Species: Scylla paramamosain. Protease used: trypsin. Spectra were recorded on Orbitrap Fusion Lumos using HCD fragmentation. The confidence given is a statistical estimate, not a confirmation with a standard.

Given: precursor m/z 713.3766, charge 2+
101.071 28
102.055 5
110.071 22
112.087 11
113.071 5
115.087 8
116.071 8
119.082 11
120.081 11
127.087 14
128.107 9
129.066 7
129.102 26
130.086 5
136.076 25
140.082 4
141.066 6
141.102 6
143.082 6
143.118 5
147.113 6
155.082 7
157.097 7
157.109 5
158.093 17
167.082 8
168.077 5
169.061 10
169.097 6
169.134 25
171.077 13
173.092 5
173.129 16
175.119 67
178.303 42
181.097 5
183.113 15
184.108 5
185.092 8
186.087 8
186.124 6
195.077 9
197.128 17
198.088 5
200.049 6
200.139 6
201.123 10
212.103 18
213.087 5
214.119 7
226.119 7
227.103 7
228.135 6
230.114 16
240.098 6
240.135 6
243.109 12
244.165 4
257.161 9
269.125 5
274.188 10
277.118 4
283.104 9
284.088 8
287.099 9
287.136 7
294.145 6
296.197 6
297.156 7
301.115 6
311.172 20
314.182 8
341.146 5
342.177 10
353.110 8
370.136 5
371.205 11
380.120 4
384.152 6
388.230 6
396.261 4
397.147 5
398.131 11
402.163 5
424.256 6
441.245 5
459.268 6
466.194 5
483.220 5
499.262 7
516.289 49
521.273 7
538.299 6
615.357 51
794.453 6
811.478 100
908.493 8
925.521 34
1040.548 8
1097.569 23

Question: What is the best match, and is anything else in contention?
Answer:
  VTQGDNPVVGANVR	99%

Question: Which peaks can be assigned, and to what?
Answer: 101.071 immonium Q, 112.087 immonium R-NH3, 129.066 GA internal, 129.102 VG-CO internal, 157.097 VG internal, 157.109 y1-H2O, 158.093 y1-NH3, 169.134 PV-CO internal, 173.129 a2, 175.119 y1, 183.113 b2-H2O, 184.108 NP-CO internal, 186.087 QG internal, 186.124 NV-CO internal, 197.128 PV internal, 201.123 b2, 212.103 NP internal, 214.119 NV internal, 228.135 VGA internal, 230.114 TQ internal, 243.109 GAN internal, 257.161 y2-NH3, 269.125 TQG-H2O internal, 274.188 y2, 287.099 GDN internal, 287.136 TQG internal, 296.197 PVV internal, 301.115 QGD internal, 311.172 b3-H2O, 342.177 VGAN internal, 371.205 y3-NH3, 384.152 GDNP internal, 388.230 y3, 402.163 TQGD internal, 424.256 PVVGA internal, 459.268 y4, 483.220 b5-H2O, 499.262 y5-NH3, 516.289 y5, 538.299 PVVGAN internal, 615.357 y6, 794.453 y8-NH3, 811.478 y8, 908.493 y9-NH3, 925.521 y9, 1040.548 y10, 1097.569 y11

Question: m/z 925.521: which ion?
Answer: m/z 925.521 represents y9, namely the last 9 residues (NPVVGANVR), charge 1+.